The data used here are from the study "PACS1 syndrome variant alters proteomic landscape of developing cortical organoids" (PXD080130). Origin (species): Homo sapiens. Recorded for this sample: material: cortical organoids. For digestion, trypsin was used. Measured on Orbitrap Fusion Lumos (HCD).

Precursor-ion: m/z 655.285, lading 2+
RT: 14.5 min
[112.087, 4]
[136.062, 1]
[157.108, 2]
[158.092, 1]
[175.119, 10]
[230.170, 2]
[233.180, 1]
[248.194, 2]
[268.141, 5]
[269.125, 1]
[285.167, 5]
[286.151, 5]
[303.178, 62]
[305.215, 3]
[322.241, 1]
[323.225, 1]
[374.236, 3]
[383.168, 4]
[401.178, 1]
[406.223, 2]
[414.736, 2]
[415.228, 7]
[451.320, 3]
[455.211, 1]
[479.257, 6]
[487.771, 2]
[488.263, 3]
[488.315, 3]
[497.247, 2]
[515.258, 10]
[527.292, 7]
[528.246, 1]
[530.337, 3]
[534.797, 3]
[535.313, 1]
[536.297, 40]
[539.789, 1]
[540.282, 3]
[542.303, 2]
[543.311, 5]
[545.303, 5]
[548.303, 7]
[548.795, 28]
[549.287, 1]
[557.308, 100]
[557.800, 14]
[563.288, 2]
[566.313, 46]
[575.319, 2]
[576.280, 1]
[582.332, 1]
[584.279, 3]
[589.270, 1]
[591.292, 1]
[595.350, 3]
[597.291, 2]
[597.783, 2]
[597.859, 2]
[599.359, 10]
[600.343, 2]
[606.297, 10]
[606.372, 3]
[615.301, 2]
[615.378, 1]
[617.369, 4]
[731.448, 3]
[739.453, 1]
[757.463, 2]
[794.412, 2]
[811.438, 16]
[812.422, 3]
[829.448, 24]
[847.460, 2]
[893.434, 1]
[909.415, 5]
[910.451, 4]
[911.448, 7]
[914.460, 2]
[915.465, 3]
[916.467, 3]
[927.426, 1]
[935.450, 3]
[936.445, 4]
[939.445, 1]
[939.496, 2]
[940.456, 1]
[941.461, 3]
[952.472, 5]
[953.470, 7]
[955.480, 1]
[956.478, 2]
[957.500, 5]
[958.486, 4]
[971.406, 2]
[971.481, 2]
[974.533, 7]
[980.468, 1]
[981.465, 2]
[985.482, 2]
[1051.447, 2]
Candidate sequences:
#1 [TMTpro]-S[Phospho]RS[Phospho]PDQR: 0.99
Elemental formula: C40[13C]7H83N15[15N]2O22P2 | Backbone bonds with an ion: 3 of 6 | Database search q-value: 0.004 | Source protein: Tight junction protein 1 (TJP1, Q07157) | Observed mass: 1308.555 Da
Explained peaks:
mz,ion
175.119,y1 +R
303.178,y2 +Q
515.258,y4 +PD
157.108,y1-H2O
158.092,y1-NH3
285.167,y2-H2O
286.151,y2-NH3
401.178,y3-NH3
497.247,y4-H2O
584.279,y5-H3PO4
530.337,b2-H3PO4
909.415,b5-H3PO4
455.211,b5-H3PO4(2+)
606.297,parent-H3PO4(2+)
112.087,immonium R-NH3
305.215,tag ion